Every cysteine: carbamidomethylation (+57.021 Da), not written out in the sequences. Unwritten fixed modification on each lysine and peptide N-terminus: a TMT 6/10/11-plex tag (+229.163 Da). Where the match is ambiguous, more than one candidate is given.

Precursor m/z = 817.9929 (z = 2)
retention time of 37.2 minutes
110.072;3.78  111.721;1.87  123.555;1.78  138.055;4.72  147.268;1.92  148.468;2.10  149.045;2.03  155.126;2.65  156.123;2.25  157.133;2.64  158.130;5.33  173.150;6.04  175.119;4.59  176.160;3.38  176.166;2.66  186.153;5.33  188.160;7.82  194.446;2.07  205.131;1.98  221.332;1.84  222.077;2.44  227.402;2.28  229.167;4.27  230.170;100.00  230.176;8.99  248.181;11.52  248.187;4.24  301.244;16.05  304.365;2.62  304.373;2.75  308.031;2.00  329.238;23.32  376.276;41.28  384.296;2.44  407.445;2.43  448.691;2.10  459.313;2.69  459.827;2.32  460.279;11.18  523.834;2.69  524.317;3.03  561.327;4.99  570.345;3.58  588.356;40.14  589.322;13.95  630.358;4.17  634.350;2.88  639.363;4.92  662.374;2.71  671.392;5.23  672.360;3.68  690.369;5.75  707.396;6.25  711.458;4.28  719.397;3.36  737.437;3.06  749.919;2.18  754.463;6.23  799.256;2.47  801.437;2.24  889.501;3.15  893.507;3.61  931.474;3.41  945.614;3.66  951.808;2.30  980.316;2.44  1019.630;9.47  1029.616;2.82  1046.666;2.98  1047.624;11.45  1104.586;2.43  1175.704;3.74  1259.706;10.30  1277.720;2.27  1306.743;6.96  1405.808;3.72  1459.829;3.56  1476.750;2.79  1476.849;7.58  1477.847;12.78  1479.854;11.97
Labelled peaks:
230.170	intact tag
301.244	a1
329.238	b1
376.276	y1
460.279	b2
523.834	y5++
524.317	b5++
561.327	a3
570.345	y3-H2O
588.356	y3
589.322	b3
630.358	b7++
662.374	a4
671.392	internal TKPD
672.360	b4-H2O
690.369	b4
719.397	internal METK
945.614	y4
1019.630	a5
1029.616	b5-H2O
1046.666	y5
1047.624	b5
1175.704	y6
1259.706	b7
1306.743	y7
Peptide call: VMETKPDK
Assignment confidence: 99%
PTMs: only the fixed ones; Calculated mass: 1633.9682 Da; Backbone bonds with an ion: 6 of 7; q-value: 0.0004; Source protein: Ubiquitin recognition factor in ER-associated degradation protein 1 (UFD1, Q92890); Position in protein: 171-178; Precursor neutral mass: 1633.971 Da; Order taken from the database: P6-D7

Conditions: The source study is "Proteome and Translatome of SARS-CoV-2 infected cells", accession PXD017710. Sample source (organism): Homo sapiens. The sample: run type: fraction series; material: cells; fraction: 5. Protein digestion was performed with trypsin. Setup: Q Exactive HF, HCD.